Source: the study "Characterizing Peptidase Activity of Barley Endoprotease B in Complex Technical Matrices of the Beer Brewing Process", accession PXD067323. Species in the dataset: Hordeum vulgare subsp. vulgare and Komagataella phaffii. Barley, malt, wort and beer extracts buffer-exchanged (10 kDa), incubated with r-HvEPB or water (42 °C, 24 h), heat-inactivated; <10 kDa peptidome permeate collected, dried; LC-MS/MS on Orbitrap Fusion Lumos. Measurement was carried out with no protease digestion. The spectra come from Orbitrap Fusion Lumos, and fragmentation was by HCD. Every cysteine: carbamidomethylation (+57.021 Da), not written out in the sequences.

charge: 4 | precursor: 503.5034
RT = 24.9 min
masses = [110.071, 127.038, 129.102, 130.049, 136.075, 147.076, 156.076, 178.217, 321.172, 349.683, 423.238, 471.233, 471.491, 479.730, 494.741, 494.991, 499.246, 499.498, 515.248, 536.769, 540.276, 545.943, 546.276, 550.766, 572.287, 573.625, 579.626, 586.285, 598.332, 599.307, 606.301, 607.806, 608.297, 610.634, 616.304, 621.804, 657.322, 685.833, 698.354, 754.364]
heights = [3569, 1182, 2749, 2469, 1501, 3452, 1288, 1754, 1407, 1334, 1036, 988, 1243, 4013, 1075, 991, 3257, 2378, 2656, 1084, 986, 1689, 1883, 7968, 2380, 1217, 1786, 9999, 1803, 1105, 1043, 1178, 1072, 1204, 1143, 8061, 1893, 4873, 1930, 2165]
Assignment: EARQRMADAAAAAGHKTQQ
Probability correct: 0.98
Modifications: none; Elemental formula: C80H135N31O28S; Observed mass: 2009.984 Da; Order taken from the database: E1-D8
Ion assignments:
586.285,b11(2+)
621.804,b12(2+)
550.766,b10(2+)
685.833,b14(2+)
479.730,b8(2+)
110.071,immonium H
147.076,y1
499.246,p-NH3(4+)
515.248,b9(2+)
130.049,y1-NH3
499.498,p-NH3(4+) isotope
754.364,b15(2+)
698.354,y6
657.322,b13(2+)
546.276,b16(3+) isotope
579.626,b17(3+)
545.943,b16(3+)
349.683,y6(2+)